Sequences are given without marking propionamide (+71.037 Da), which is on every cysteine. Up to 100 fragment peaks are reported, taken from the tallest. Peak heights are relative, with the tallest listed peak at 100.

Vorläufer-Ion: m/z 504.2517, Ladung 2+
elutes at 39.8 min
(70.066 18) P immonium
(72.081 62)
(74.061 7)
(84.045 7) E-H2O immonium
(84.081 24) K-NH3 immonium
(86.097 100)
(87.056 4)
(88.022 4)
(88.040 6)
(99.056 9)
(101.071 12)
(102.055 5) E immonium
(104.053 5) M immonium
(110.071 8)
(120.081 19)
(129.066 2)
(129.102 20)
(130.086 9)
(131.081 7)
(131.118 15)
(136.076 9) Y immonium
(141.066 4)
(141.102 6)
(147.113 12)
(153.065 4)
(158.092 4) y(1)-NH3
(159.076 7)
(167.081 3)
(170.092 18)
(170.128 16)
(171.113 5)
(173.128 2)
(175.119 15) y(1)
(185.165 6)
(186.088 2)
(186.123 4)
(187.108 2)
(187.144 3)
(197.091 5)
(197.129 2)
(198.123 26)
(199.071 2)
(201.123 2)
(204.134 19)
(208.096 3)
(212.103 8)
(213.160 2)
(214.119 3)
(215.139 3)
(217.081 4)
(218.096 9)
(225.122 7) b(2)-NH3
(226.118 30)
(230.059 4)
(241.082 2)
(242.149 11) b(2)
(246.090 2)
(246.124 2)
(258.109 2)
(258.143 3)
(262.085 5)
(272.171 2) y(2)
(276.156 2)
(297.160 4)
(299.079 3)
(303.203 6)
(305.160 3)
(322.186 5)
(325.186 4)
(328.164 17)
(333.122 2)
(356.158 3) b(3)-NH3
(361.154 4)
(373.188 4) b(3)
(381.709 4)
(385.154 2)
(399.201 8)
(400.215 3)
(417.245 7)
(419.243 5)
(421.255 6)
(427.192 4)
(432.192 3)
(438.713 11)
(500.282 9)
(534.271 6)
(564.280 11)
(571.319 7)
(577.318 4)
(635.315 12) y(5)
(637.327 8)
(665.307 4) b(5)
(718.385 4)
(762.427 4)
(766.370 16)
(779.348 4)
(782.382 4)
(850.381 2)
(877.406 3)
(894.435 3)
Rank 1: KP[Oxidation]MEYAPR, 0.25 or KPM[Oxidation]EYAPR, 0.15 or other, 0.60
The site of the modification is ambiguous.
Observed mass: 1006.489 Da

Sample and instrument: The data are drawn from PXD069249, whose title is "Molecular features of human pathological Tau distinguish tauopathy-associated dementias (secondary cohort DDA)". The material is from Homo sapiens. Sample details: material: brain tissue, Brodmann area 39; extract: sarkosyl-insoluble fraction; clinical group: progressive supranuclear palsy. Protease: trypsin. The instrument in this experiment was Q Exactive HF; ions were fragmented by HCD.